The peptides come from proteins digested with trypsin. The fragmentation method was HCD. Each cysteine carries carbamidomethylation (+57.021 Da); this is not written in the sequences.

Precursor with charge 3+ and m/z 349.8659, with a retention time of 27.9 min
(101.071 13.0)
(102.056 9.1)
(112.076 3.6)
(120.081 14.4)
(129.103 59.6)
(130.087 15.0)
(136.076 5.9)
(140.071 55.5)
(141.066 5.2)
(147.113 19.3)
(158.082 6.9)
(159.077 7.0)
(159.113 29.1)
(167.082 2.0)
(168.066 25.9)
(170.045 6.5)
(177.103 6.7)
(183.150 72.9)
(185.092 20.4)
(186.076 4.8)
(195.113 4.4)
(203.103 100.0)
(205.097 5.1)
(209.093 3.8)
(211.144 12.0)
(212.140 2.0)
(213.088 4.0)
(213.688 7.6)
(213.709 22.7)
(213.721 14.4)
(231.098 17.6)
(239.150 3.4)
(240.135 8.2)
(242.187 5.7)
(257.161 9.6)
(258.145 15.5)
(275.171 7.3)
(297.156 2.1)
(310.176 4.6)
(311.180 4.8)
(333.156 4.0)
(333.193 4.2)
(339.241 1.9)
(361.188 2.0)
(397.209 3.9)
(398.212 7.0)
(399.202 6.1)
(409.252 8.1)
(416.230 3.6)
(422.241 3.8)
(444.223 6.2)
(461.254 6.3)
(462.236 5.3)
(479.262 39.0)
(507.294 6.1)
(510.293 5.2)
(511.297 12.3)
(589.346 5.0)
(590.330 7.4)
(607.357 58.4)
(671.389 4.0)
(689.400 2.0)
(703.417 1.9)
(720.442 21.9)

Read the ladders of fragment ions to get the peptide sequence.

The precursor at m/z 349.8659 with charge 3+ has a neutral mass of 1046.576 Da.

y-ion ladder, read starting at the C-terminus, from H2O plus a proton (19.018):
y1 147.113: +128.095 = K
y2 275.171: +128.058 = Q
y3 422.241: +147.070 = F
y4 479.262: +57.021 = G
y5 607.357: +128.095 = K
y6 720.442: +113.085 = L/I
Subtracting the last y ion from MH+: 327.14 = an open gap

From these steps alone: [327.14]LKGFQK. L stands for leucine or isoleucine, which have the same mass.

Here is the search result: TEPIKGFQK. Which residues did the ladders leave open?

Gap 327.14 -> TEP (327.143)
Peptide mass: 1046.576 Da (calculated).

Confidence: 0.99
Interpreted peaks: 147.113 [y1], 275.171 [y2], 422.241 [y3], 479.262 [y4], 240.135 [y4++], 607.357 [y5], 720.442 [y6], 409.252 [y7++], 231.098 [b2], 129.103 [y1-H2O], 130.087 [y1-NH3], 257.161 [y2-H2O], 258.145 [y2-NH3], 461.254 [y4-H2O], 462.236 [y4-NH3], 590.330 [y5-NH3], 703.417 [y6-NH3], 213.088 [b2-H2O], 203.103 [a2], 177.103 [int. GF-CO], 183.150 [int. PI-CO], 205.097 [int. GF], 211.144 [int. PI], 242.187 [int. IK], 333.156 [int. GFQ], 333.193 [int. KGF], 339.241 [int. PIK], 671.389 [int. PIKGFQ], 101.071 [immonium Q], 102.056 [immonium E], 120.081 [immonium F]